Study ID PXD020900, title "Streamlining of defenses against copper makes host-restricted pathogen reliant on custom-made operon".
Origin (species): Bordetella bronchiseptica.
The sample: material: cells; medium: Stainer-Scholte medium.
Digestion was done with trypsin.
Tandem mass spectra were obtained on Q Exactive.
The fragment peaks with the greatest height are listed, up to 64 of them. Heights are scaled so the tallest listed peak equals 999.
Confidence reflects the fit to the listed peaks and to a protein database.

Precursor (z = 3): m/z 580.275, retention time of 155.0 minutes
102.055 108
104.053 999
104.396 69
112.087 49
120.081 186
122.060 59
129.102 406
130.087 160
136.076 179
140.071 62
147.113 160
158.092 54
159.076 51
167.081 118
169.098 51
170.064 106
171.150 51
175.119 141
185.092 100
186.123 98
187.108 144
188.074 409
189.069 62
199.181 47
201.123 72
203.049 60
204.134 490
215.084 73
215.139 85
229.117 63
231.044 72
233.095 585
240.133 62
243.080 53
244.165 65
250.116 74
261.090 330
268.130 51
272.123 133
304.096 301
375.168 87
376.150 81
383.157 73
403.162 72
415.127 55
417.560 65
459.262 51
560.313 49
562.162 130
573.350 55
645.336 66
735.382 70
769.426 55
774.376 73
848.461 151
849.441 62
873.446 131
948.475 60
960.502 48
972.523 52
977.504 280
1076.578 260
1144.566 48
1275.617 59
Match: MEMGDVVELRPYDGK
Reliability: very strong, 99%
Other candidates: -
Share of listed intensity explained: 62%; Bonds covered: 7 of 14; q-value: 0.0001; Protein: Aconitate hydratase B (acnB, A0A0H3LKS2); Protein positions: 303-317; Taxon: Bordetella bronchiseptica; Observed mass: 1737.803 Da
Ion assignments:
102.055: imm E
104.053: imm M
112.087: imm R-NH3
129.102: y1-H2O
130.087: y1-NH3
136.076: imm Y
147.113: y1
186.123: y2-H2O
187.108: y2-NH3
189.069: int MG
201.123: int VE-CO
204.134: y2
229.117: int VE
233.095: a2
243.080: b2-H2O
261.090: b2
272.123: int GDV
304.096: int MGD
376.150: int PYD
403.162: int MGDV
735.382: y6
848.461: y7
977.504: y8
1076.578: y9